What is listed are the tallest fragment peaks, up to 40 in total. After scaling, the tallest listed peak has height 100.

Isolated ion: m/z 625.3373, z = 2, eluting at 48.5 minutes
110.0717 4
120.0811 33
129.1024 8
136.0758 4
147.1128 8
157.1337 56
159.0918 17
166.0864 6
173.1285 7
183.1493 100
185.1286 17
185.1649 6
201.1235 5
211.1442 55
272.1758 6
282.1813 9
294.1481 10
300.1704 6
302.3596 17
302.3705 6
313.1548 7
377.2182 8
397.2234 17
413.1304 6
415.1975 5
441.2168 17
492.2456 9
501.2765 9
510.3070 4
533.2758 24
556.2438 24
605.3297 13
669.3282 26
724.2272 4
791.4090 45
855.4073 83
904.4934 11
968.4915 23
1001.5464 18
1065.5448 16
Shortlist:
1) ALPLWIDFM[Oxidation]K [very strong]
Mods: oxidation on M9; Monoisotopic mass: 1248.6577 Da; Bonds covered: 8 of 9; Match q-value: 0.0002; Specificity: one end was not made by the enzyme; Stretches of unproven order: A1-L2
Labelled peaks:
110.0717 4 none
120.0811 33 imm. F
129.1024 8 y1-18
136.0758 4 none
147.1128 8 y1
157.1337 56 a2
159.0918 17 imm. W
166.0864 6 none
173.1285 7 none
183.1493 100 internal-LP-28
185.1286 17 b2
185.1649 6 none
201.1235 5 none
211.1442 55 internal-LP
272.1758 6 internal-LW-28
282.1813 9 b3
294.1481 10 y2
300.1704 6 internal-LW
302.3596 17 none
302.3705 6 none
313.1548 7 none
377.2182 8 y3-64
397.2234 17 internal-PLW
413.1304 6 none
415.1975 5 internal-WID
441.2168 17 y3
492.2456 9 y4-64
501.2765 9 y8-64(2+)
510.3070 4 internal-LPLW
533.2758 24 y8(2+)
556.2438 24 y4
605.3297 13 y5-64
669.3282 26 y5
724.2272 4 none
791.4090 45 y6-64
855.4073 83 y6
904.4934 11 y7-64
968.4915 23 y7
1001.5464 18 y8-64
1065.5448 16 y8

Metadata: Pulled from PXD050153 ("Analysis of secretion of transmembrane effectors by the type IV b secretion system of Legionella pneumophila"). Organism(s): Legionella pneumophila. The enzyme used for digestion was trypsin. Precursors were fragmented using HCD; instrument: Q Exactive.